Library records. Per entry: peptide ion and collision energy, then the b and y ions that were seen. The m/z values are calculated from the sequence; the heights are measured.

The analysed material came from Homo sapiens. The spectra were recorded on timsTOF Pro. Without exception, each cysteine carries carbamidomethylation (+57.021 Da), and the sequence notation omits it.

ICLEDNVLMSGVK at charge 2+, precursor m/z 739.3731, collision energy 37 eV
274.122, 681 [b2]
303.203, 999 [y3]
390.235, 394 [y4]
631.276, 303 [b5]
634.359, 151 [y6]
745.319, 787 [b6]
844.387, 605 [b7]
847.471, 166 [y8]
1091.540, 379 [y10]
1204.624, 575 [y11]

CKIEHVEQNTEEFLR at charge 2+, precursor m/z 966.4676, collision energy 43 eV
402.217, 412 [b3]
531.260, 999 [b4]
668.318, 824 [b5]
693.357, 396 [y5]
767.387, 238 [b6]
908.447, 190 [y7]
1165.548, 634 [y9]

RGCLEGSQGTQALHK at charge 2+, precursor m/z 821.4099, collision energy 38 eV
284.172, 626 [y2]
616.287, 999 [b5]
754.421, 372 [y7]
945.421, 169 [b9]
1026.533, 948 [y10]
1358.648, 965 [b13]

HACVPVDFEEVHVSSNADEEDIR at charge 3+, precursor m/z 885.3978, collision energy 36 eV
209.103, 409 [b2]
288.203, 299 [y2]
369.134, 283 [b3]
403.230, 87 [y3]
468.202, 999 [b4]
532.273, 189 [y4]
592.756, 496 [b10^2]
642.290, 417 [b11^2]
661.315, 338 [y5]
664.324, 299 [b6]
686.310, 763 [y12^2]
710.819, 338 [b12^2]
735.845, 503 [y13^2]
760.354, 841 [b13^2]
776.342, 425 [y6]
779.350, 291 [b7]
803.870, 440 [b14^2]
847.379, 322 [y7]
847.386, 87 [b15^2]
904.407, 189 [b16^2]
926.419, 244 [b8]
938.421, 401 [y16^2]
961.422, 118 [y8]
995.935, 283 [y17^2]
1045.469, 338 [y18^2]
1048.454, 393 [y9]
1055.462, 393 [b9]
1061.960, 433 [b19^2]
1093.995, 527 [y19^2]
1135.486, 212 [y10]
1143.530, 220 [y20^2]
1183.995, 614 [b21^2]
1184.504, 488 [b10]
1223.545, 236 [y21^2]
1234.555, 181 [y11]
1259.064, 173 [y22^2]
1283.573, 212 [b11]
1371.614, 205 [y12]
1519.700, 299 [b13]

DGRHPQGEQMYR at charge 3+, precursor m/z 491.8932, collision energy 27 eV
235.115, 241 [y3^2]
329.157, 312 [b3]
338.182, 462 [y2]
346.167, 591 [b6^2]
374.678, 283 [b7^2]
439.199, 187 [b8^2]
466.216, 999 [b4]
469.223, 337 [y3]
503.228, 283 [b9^2]
504.732, 270 [y8^2]
563.268, 146 [b5]
568.749, 221 [b10^2]
597.281, 241 [y4]
691.327, 117 [b6]
726.324, 204 [y5]
748.349, 96 [b7]
783.345, 716 [y6]
877.391, 83 [b8]
911.404, 87 [y7]

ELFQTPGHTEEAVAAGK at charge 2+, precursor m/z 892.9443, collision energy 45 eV
204.134, 539 [y2]
243.134, 897 [b2]
275.171, 605 [y3]
346.208, 496 [y4]
390.202, 87 [b3]
445.277, 299 [y5]
516.314, 248 [y6]
518.261, 539 [b4]
619.309, 481 [b5]
645.357, 102 [y7]
773.383, 270 [b7]
774.399, 394 [y8]
875.447, 379 [y9]
910.442, 175 [b8]
1011.489, 73 [b9]
1012.506, 146 [y10]
1069.527, 182 [y11]
1140.532, 80 [b10]
1166.580, 999 [y12]
1267.628, 160 [y13]
1395.686, 503 [y14]
1439.680, 73 [b13]
1510.717, 430 [b14]

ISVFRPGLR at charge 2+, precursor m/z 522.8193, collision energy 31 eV
442.277, 999 [y4]
603.361, 340 [b5]
700.414, 56 [b6]
745.447, 335 [y6]
757.436, 251 [b7]
844.515, 128 [y7]
870.520, 229 [b8]
931.547, 162 [y8]

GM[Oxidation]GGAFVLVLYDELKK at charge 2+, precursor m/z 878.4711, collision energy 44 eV
262.086, 434 [b3]
275.208, 773 [y2]
319.107, 377 [b4]
388.292, 443 [y3]
390.144, 650 [b5]
517.334, 509 [y4]
537.213, 528 [b6]
632.361, 999 [y5]
636.281, 547 [b7]
749.365, 94 [b8]
795.425, 415 [y6]
848.433, 584 [b9]
908.509, 565 [y7]
961.518, 330 [b10]
1007.577, 509 [y8]
1120.661, 952 [y9]
1219.730, 462 [y10]
1366.798, 594 [y11]